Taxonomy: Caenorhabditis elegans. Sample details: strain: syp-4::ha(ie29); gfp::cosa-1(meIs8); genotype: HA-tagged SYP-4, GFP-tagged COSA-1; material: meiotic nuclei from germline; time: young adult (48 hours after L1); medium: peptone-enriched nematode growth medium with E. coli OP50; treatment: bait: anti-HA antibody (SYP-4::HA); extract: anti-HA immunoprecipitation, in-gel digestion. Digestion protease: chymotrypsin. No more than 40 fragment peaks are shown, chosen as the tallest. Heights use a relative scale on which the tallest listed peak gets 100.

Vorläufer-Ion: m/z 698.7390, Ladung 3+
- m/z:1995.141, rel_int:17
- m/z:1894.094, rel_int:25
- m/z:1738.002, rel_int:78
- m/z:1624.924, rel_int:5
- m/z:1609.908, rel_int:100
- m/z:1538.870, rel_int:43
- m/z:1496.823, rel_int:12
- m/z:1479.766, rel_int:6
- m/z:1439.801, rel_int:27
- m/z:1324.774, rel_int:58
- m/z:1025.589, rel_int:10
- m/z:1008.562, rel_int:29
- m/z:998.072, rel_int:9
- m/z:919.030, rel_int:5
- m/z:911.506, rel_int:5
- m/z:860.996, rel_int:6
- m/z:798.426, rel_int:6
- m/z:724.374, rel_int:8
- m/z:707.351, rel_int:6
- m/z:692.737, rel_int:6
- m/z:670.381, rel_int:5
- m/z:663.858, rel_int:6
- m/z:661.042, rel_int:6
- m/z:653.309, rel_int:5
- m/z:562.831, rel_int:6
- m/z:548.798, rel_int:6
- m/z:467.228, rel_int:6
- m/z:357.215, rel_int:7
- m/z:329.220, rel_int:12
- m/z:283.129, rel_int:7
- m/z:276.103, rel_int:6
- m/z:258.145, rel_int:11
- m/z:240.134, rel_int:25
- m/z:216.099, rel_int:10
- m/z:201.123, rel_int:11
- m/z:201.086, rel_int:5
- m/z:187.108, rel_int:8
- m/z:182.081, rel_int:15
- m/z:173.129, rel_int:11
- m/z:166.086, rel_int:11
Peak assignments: y15 at 1609.908, y16 at 1738.002, y12 at 1324.774, y14 at 1538.870, y9-NH3 at 1008.562, y13 at 1439.801, y18 at 1894.094, b3-H2O at 240.134, y19 at 1995.141, a4 at 329.220, b2 at 201.123, a2 at 173.129, b3 at 258.145, y9 at 1025.589, y19 2+ at 998.072, b4 at 357.215, p-H2O 3+ at 692.737, y10 2+ at 562.831, y16-NH3 2+ at 860.996, y7-NH3 at 798.426, y8-NH3 at 911.506
ID: VTGVKAVDSLVPIGRGQREL
Conf.: 99%
Modified residues: none
Molecular formula: C91H160N28O28
Error: -0.2 ppm
Bonds covered: 10 of 19
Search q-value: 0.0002
Protein match: ATP synthase subunit alpha, mitochondrial (atp-1, Q9XXK1)
Location: 175-194
Species: Caenorhabditis elegans
Observed mass: 2093.195 Da
Cleavage: one end was not made by the enzyme